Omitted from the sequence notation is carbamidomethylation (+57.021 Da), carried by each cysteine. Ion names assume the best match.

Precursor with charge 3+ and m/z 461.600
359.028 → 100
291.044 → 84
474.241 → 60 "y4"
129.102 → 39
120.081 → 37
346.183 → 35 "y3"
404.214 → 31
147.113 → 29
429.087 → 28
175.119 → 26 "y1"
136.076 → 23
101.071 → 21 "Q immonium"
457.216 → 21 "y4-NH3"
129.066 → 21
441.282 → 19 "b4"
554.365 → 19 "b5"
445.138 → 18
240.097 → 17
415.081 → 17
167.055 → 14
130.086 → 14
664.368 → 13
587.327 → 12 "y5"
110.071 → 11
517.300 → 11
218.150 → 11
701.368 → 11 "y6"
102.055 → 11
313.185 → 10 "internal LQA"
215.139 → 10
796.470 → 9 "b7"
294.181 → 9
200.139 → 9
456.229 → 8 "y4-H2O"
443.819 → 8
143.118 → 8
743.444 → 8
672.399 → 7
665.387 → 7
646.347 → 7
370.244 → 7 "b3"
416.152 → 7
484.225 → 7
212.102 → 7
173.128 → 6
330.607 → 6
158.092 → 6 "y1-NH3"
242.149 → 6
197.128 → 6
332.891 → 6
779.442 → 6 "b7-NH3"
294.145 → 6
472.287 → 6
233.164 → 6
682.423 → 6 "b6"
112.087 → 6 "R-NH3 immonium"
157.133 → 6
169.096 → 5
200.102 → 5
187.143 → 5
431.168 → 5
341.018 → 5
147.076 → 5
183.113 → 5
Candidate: KLQALQNIQGNR
Est. probability: 0.99
PTMs: none
Intensity explained: 28%
Bonds covered: 8 of 11
From protein: ethanolamine kinase (PF3D7_1124600, Q8IIB7)
Species: Plasmodium falciparum
Measured neutral mass: 1381.778 Da

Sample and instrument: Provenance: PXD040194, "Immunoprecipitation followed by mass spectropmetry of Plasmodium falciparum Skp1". Biological source: Plasmodium falciparum 3D7. Digestion enzyme: trypsin. Instrument: Q Exactive HF; fragmentation: HCD.